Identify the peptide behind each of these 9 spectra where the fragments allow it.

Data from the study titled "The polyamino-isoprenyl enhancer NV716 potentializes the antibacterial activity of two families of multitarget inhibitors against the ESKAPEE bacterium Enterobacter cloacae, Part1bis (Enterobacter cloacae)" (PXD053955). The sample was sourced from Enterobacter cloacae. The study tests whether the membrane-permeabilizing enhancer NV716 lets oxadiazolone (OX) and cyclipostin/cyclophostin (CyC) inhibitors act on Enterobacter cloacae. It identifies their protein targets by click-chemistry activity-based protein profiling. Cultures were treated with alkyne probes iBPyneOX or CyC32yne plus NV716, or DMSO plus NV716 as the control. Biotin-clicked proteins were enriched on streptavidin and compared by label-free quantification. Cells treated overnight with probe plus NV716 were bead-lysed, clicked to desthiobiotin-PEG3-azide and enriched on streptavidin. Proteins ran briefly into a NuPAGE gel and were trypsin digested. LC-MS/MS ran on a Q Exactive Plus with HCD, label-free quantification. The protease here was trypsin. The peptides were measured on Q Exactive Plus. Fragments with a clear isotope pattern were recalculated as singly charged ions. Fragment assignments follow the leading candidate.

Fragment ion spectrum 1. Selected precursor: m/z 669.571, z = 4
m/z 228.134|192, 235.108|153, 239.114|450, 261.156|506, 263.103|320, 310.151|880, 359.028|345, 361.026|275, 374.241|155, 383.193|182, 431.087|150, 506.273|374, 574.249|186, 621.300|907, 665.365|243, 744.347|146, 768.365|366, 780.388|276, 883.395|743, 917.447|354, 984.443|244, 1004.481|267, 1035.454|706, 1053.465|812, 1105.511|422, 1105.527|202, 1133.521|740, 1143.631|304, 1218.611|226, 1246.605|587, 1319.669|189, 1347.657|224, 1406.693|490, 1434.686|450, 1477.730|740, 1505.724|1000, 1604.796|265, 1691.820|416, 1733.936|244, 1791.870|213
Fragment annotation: y2 261.156 | y3 374.241 | y6 665.365 | y7 780.388 | y8 917.447 | y9 1004.481 | y10 1133.521 | y11 1246.605 | y12 1347.657 | y13 1434.686 | y14 1505.724 | y15 1604.796 | y16 1691.820 | b2 239.114 | b3 310.151 | b5 506.273 | b6 621.300 | b7 768.365 | b8 883.395 | b9 984.443 | b10-H2O 1053.465 | internal IN 228.134 | internal DF-CO 235.108 | internal DF 263.103 | internal APVD 383.193 | internal PVDFD 574.249
Plausible peptides:
  THAPVDFDTSVASTIT[Formyl]SHDAGYINK	speculative
  THAPVDFDTSVAST[Formyl]ITSHDAGYINK	speculative
  THAPVDFDTSVAS[Formyl]TITSHDAGYINK	speculative
Localization is not certain.

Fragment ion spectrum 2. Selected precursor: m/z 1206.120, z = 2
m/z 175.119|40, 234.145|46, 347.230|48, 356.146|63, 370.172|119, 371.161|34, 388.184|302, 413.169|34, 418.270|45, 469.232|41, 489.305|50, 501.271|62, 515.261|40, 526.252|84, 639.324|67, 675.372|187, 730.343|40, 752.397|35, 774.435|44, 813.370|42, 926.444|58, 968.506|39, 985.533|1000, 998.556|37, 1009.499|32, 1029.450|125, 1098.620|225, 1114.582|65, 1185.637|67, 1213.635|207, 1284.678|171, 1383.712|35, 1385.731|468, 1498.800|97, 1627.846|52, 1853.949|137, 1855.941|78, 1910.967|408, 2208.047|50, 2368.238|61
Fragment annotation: y2 234.145 | y3 347.230 | y4 418.270 | y5 489.305 | y7 675.372 | y8 774.435 | y10 985.533 | y11 1098.620 | y12 1213.635 | y13 1284.678 | y14 1385.731 | y15 1498.800 | y16 1627.846 | y18 1853.949 | y19 1910.967 | b3 388.184 | b4 501.271 | y10-NH3 968.506 | b3-H2O 370.172 | b3-NH3 371.161 | b9-NH3 1009.499 | internal PEE 356.146 | internal GPEE 413.169 | internal PEEI 469.232
Plausible peptides:
  DTK[Carbamyl]LGPEEITADIPNVGEAALSK	good
Elemental formula: C103H171N27O39
Calculated monoisotopic mass: 2410.2227 Da
Order taken from the database: D1-K3, P6-E7, P14-N15, G17-E18, S22-K23

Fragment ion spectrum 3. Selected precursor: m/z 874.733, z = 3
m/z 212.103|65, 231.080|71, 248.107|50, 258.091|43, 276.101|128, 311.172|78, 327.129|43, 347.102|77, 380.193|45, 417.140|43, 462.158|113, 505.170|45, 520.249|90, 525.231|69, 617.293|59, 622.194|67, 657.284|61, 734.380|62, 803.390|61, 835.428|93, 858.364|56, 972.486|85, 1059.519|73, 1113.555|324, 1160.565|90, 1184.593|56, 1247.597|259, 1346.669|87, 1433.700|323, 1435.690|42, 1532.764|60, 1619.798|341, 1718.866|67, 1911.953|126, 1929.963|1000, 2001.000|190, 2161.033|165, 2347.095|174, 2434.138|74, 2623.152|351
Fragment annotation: y6 520.249 | y8 734.380 | y9 835.428 | y10 972.486 | y11 1059.519 | y12 1160.565 | y13 1247.597 | y14 1346.669 | y15 1433.700 | y16 1532.764 | y17 1619.798 | y18 1718.866 | y20 1929.963 | y21 2001.000 | y22 2161.033 | y24 2347.095 | y25 2434.138 | b2 276.101 | b5 622.194 | y20-H2O 1911.953 | b2-H2O 258.091 | a2 248.107 | internal PN 212.103 | internal PNV 311.172 | internal GEC[Carbamidomethyl] 347.102
Plausible peptides:
  [Carbamidomethyl]-MSGEC[Carbamidomethyl]APNVSVSVSTSHTTISGGGSR	tentative
  M[Carbamidomethyl]SGEC[Carbamidomethyl]APNVSVSVSTSHTTISGGGSR	speculative
Localization is not certain.

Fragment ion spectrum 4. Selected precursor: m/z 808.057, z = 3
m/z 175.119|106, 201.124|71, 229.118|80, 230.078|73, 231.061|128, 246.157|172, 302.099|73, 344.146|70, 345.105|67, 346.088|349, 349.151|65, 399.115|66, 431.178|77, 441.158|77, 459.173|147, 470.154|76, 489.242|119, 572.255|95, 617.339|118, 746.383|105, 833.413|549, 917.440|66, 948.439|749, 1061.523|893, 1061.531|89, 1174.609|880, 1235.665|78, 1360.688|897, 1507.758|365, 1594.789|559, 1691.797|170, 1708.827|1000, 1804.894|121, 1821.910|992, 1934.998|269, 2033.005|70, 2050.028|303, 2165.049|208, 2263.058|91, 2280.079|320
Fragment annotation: y1 175.119 | y2 246.157 | y4 489.242 | y5 617.339 | y6 746.383 | y7 833.413 | y8 948.439 | y9 1061.523 | y10 1174.609 | y11 1360.688 | y12 1507.758 | y13 1594.789 | y14 1708.827 | y15 1821.910 | y16 1934.998 | y17 2050.028 | y18 2165.049 | y19 2280.079 | y14-NH3 1691.797 | y15-NH3 1804.894 | y17-NH3 2033.005 | y19-NH3 2263.058 | b5-H2O 470.154 | internal DL-CO 201.124 | internal DL 229.118 | internal N[Deamidated]D 231.061 | internal AN[Deamidated]D 302.099 | internal DDL 344.146 | internal N[Deamidated]DD 346.088 | internal NSF 349.151 | internal N[Deamidated]DDL 459.173
Plausible peptides:
  AAN[Deamidated]DDLLNSFWLLDSEKNEAR	good
Elemental formula: C105H160N28O38
Calculated monoisotopic mass: 2421.1448 Da
Order taken from the database: N18-E19

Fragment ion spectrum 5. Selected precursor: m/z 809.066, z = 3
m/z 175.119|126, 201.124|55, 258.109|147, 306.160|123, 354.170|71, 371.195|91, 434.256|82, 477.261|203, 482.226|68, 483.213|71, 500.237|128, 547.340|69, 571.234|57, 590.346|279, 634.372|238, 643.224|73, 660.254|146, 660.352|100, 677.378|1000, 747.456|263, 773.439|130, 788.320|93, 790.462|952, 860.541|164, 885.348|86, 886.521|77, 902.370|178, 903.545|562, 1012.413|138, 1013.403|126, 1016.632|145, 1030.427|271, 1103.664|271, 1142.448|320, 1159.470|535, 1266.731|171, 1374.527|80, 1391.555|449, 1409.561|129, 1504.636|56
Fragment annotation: y1 175.119 | y2 306.160 | y3 477.261 | y4 590.346 | y5 677.378 | y6 790.462 | y7 903.545 | y8 1016.632 | y9 1103.664 | y10 1266.731 | b2 258.109 | b3 371.195 | b4 500.237 | b6 788.320 | b7 902.370 | b8 1030.427 | b9 1159.470 | b11 1409.561 | y5-NH3 660.352 | y6-NH3 773.439 | y7-NH3 886.521 | b3-NH3 354.170 | b4-H2O 482.226 | b4-NH3 483.213 | b7-NH3 885.348 | b8-H2O 1012.413 | b8-NH3 1013.403 | b9-NH3 1142.448 | b11-H2O 1391.555 | b12-H2O 1504.636 | internal SL 201.124
Plausible peptides:
  QEIEC[Carbamidomethyl]QNQEYSLLLSIK[Carbamyl]MR	good
Elemental formula: C102H169N29O35S2
Calculated monoisotopic mass: 2424.1777 Da
Order taken from the database: Q1-E2, C5-Q6

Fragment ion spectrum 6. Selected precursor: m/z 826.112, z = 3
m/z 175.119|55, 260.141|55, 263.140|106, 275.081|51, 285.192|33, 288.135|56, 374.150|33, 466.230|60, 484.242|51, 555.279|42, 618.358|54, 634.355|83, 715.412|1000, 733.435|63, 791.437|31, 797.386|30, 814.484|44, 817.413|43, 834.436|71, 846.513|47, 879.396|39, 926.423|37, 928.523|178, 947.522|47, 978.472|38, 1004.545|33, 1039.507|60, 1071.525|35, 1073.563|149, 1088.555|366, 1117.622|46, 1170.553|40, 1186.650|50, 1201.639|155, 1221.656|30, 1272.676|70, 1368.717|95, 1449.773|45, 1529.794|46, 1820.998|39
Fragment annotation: y1 175.119 | y6 618.358 | y7 715.412 | y8 814.484 | y9 928.523 | y10 1088.555 | y11 1201.639 | y12 1272.676 | b7 834.436 | b8 947.522 | b9 1004.545 | y10-NH3 1071.525 | b4-NH3 484.242 | b7-NH3 817.413 | b10-H2O 1073.563 | b11-H2O 1186.650 | internal C[Carbamidomethyl]N 275.081 | internal C[Carbamidomethyl]NV 374.150
Plausible peptides:
  LSK[Carbamyl]ELGYLGSLAIC[Carbamidomethyl]NVPGSSLVR	fair
  [Carbamyl]-LSKELGYLGSLAIC[Carbamidomethyl]NVPGSSLVR	speculative
Localization is not certain.

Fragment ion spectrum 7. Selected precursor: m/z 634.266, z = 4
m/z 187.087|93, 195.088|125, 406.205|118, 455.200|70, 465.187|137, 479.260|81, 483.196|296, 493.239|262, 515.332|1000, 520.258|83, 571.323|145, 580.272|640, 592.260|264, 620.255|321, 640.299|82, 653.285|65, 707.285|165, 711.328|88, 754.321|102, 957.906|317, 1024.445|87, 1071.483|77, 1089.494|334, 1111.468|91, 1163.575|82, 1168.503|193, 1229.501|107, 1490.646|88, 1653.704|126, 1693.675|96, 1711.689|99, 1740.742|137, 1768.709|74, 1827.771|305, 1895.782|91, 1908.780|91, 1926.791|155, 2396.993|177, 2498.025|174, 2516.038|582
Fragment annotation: none
Plausible peptides: no reliable match

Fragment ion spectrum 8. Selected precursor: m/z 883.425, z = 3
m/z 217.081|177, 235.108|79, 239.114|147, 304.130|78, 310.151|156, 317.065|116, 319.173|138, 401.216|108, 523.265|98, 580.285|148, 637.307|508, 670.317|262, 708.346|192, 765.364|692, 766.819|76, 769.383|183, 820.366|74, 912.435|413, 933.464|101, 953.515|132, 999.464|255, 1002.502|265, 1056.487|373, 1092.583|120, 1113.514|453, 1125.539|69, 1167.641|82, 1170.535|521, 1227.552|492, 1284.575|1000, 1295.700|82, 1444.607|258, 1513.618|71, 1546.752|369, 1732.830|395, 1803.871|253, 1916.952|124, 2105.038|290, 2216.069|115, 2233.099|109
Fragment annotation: y14 1546.752 | y15 1732.830 | y16 1803.871 | y17 1916.952 | y18(2+) 1002.502 | y19 2105.038 | y20 2233.099 | b2 217.081 | y14-NH3(2+) 765.364 | y20-NH3 2216.069
Plausible peptides:
  TDAQQTSLAWGEGD[Carbamidomethyl]KAEQWATGLK	speculative
  TDAQQTSLAWGEGDK[Carbamidomethyl]AEQWATGLK	speculative
  TDAQQTSLAWGEGDKAE[Carbamidomethyl]QWATGLK	speculative
  TDAQQTSLAWGE[Carbamidomethyl]GDKAEQWATGLK	speculative
Localization is not certain.

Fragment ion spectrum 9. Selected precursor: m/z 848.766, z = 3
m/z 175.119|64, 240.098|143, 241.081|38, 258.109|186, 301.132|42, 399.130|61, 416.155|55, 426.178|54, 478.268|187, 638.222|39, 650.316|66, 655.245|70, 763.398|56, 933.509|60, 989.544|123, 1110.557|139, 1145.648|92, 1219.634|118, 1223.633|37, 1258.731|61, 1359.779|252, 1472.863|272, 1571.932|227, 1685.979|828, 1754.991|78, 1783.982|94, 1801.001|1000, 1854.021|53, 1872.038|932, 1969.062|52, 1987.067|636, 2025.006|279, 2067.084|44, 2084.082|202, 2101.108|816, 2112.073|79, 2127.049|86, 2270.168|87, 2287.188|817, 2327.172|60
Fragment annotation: y1 175.119 | y9 989.544 | y10 1145.648 | y11 1258.731 | y12 1359.779 | y13 1472.863 | y14 1571.932 | y16 1801.001 | y17 1872.038 | y18 1987.067 | y19 2101.108 | y20 2287.188 | b2 258.109 | y16-NH3 1783.982 | y17-H2O 1854.021 | y18-H2O 1969.062 | y19-NH3 2084.082 | y20-NH3 2270.168 | b2-H2O 240.098 | b2-NH3 241.081 | b3-H2O 426.178 | b5-H2O 655.245 | internal WN 301.132 | internal WND 416.155
Plausible peptides:
  EQWNDANN[Deamidated]VLTLRPGVVIGYER	speculative
  EQWNDAN[Deamidated]NVLTLRPGVVIGYER	speculative
  EQWNDAN[Deamidated]NVLTIRPGVVIGYER	speculative